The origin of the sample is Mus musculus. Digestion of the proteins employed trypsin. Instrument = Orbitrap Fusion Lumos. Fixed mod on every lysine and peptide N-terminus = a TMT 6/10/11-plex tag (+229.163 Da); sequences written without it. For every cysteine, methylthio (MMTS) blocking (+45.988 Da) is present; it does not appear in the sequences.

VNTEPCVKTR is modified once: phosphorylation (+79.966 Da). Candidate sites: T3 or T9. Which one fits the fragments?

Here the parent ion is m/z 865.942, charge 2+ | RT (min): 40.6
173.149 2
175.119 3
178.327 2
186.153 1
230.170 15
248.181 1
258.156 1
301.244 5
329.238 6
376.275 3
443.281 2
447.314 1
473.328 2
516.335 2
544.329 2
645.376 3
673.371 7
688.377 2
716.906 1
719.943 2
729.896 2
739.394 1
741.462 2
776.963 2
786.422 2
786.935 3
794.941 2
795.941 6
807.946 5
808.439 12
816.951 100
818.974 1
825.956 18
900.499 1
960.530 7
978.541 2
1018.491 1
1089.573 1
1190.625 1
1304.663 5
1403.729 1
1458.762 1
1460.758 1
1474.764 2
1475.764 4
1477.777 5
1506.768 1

b3 at 544.329, b4 at 673.371 and b8²⁺ at 688.377 can be explained by T9 but not by T3. The position is T9, as in VNTEPCVKT[Phospho]R.

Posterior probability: 99%
Interpreted peaks:
m/z 175.119: y1
m/z 230.170: tag ion
m/z 258.156: y2-H3PO4
m/z 301.244: a1
m/z 329.238: b1
m/z 443.281: b2
m/z 516.335: a3
m/z 544.329: b3
m/z 645.376: a4
m/z 673.371: b4
m/z 688.377: b8²⁺
m/z 729.896: b9-H3PO4²⁺
m/z 816.951: p-H3PO4²⁺
m/z 960.530: y6-H3PO4
m/z 1018.491: b7
m/z 1089.573: y7-H3PO4
m/z 1190.625: y8-H3PO4
m/z 1304.663: y9-H3PO4